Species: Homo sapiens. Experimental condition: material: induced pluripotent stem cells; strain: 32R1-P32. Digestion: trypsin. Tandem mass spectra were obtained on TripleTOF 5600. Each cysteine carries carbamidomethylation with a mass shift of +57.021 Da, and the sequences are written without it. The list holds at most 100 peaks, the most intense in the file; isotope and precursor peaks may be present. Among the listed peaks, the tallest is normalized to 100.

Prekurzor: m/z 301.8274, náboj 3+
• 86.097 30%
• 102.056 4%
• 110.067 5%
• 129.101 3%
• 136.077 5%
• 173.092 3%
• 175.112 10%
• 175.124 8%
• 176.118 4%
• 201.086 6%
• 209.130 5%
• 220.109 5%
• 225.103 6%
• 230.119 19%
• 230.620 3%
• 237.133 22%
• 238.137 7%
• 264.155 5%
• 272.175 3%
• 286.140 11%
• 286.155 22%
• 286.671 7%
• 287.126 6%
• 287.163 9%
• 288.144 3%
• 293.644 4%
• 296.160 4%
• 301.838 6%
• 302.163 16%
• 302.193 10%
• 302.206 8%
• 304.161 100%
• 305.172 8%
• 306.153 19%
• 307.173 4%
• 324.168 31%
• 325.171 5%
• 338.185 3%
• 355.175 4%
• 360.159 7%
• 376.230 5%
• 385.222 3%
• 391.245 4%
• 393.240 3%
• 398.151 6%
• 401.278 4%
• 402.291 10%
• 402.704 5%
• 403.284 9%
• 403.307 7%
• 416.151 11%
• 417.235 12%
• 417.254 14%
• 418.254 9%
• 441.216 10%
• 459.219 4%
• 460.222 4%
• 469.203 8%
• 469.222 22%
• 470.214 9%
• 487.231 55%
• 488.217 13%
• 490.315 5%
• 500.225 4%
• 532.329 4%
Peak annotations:
86.097 → imm(L/I)
102.056 → imm(E)
110.067 → b2-H2O^2
136.077 → imm(Y)
209.130 → y3^2
237.133 → b2
238.137 → b2 isotope
286.155 → y2-H2O
304.161 → y2
306.153 → b3-H2O
324.168 → b3
325.171 → b3 isotope
402.704 → y6^2
417.254 → y3
418.254 → y3 isotope
469.222 → b4-H2O
487.231 → b4
Peptide matches: {"VHSYLER": "90%"}
Modified residues: none | Mass error: -0.7 ppm | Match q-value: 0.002 | Source protein: Lysine-specific histone demethylase 1A (KDM1A, O60341) | Location: 252-258 | Observed mass: 902.460 Da